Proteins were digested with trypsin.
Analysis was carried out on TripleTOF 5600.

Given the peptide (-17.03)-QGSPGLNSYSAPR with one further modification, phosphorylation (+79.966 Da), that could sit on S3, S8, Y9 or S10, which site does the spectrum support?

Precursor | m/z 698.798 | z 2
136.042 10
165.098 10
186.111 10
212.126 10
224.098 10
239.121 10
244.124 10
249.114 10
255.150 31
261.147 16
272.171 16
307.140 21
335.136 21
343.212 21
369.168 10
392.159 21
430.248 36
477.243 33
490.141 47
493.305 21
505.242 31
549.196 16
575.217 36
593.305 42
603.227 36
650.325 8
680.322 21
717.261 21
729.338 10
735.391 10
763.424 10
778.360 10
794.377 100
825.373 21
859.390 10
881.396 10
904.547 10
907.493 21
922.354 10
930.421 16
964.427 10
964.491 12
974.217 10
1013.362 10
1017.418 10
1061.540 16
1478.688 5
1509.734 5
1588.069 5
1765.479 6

The peptide is (-17.03)-QGS(+79.97)PGLNSYSAPR, with the modification on S3. A fit to b5 at 490.141, b6 at 603.227 and y7 at 794.377 is obtained with S3 and not with S8. Agreement with b5 at 490.141, y5 at 593.305 and y7 at 794.377 is found for S3 but not for Y9. What is seen for b5 at 490.141, y5 at 593.305 and y7 at 794.377 fits S3 and does not fit S10.

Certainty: secure
Marked peaks: {"255.150": "y2-NH3", "272.171": "y2", "335.136": "b4-H3PO4", "343.212": "y3", "392.159": "b5-H3PO4", "430.248": "y4", "490.141": "b5", "505.242": "b6-H3PO4", "593.305": "y5", "603.227": "b6", "717.261": "b7", "794.377": "y7", "964.491": "y9", "1061.540": "y10"}